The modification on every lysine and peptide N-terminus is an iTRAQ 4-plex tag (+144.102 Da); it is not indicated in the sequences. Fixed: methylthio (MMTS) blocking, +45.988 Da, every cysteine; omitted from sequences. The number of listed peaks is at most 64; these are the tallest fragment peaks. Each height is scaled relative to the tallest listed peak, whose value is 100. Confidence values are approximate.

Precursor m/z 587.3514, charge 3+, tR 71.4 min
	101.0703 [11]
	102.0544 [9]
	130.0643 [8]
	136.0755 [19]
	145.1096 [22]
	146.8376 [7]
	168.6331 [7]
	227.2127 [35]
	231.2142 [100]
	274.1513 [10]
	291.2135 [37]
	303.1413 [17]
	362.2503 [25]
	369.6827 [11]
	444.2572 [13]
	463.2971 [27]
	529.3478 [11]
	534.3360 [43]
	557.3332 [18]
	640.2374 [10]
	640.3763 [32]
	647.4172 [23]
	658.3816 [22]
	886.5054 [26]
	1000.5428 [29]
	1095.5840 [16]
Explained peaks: 102.0544 imm. E, 145.1096 whole tag, 274.1513 b1+, 291.2135 y1+, 362.2503 y2+, 444.2572 b3+, 463.2971 y3+, 529.3478 a4+, 534.3360 y4+, 557.3332 b4+, 640.3763 b5-H2O+, 647.4172 y5+, 658.3816 b5+, 886.5054 b7+, 1000.5428 b8+
Proposed sequence: ELGLTVENLIATAK, 0.99
Calculated mass: 1759.0335 Da; Error: -0.6 ppm; Explained intensity: 59%; Cleavages seen: 11 of 13; Observed mass: 1759.032 Da

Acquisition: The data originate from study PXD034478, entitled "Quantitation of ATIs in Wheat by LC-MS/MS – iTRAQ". Species in the dataset: Triticum aestivum and Triticum turgidum subsp. durum. Recorded for this sample: material: wholemeal flour (grain); extract: total extractable protein (50% 1-propanol, Tris-HCl, DTT), tryptic peptides; itraq mix: control cultivar (114, 116) and ATI-silenced line (115, 117). Proteolysis was carried out with trypsin. The instrument used was Q Exactive HF.